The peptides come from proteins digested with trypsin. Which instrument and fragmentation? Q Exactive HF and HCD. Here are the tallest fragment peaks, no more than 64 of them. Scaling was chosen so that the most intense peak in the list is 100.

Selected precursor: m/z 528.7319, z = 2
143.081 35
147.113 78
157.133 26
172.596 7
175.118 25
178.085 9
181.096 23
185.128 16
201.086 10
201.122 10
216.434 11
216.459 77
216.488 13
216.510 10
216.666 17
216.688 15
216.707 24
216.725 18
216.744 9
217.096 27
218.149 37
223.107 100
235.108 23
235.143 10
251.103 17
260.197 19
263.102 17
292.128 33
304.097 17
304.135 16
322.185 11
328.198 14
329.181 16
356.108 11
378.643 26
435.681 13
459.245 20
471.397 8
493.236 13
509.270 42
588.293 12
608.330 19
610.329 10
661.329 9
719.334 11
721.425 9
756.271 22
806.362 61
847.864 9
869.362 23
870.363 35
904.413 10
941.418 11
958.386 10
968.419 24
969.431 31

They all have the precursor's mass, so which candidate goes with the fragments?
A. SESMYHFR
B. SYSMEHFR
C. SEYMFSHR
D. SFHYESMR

Candidate B: SYSMEHFR. b and y ions that find a matching peak: 4 for A, 8 for B, 2 for C and 3 for D.

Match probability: 99%
Fragment assignments: 175.118 (y1), 223.107 (a2), 251.103 (b2), 322.185 (y2), 459.245 (y3), 588.293 (y4), 719.334 (y5), 806.362 (y6), 969.431 (y7)